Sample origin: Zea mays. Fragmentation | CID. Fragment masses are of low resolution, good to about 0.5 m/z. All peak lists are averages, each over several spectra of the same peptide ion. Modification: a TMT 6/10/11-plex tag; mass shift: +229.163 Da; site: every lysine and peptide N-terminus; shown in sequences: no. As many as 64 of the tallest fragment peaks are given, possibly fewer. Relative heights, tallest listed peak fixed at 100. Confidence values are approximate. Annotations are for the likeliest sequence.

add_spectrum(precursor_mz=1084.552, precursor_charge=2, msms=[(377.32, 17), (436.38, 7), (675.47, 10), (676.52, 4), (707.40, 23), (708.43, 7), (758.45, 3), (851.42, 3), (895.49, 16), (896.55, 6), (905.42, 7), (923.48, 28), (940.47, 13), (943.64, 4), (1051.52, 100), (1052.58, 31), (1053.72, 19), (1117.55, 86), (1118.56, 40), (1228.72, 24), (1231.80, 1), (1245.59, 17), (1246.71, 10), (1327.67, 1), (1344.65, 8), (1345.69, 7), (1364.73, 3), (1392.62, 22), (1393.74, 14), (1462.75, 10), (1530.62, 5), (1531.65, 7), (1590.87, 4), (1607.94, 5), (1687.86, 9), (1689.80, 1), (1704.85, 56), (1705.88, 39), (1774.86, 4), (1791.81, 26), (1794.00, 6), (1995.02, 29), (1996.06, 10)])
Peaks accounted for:
707.40	y6
1117.55	y10
1245.59	y11 +Q
1392.62	y12 +F
1607.94	y14 +NT
1704.85	y15 +P
1791.81	y16 +S
377.32	b1 +F
675.47	b4 +SPN
923.48	b6 +TF
1051.52	b7 +Q
1590.87	y14-NH3
1687.86	y15-NH3
1774.86	y16-NH3
758.45	b5-H2O
905.42	b6-H2O
1344.65	b10-H2O
1531.65	b12-NH3
436.38	a2
895.49	a6
676.52	b4 M+1
708.43	y6 M+1
1052.58	b7 M+1
1118.56	y10 M+1
1246.71	y11 M+1
1393.74	y12 M+1
1705.88	y15 M+1
Candidate sequences:
- FSPNTFQPTIVSGSWDR 0.99
PTMs: only the fixed ones; Elemental formula: C96[13C]4H147N24[15N]O29; Calculated monoisotopic mass: 2167.0901 Da; Explained intensity: 81%; Cleavages seen: 8 of 16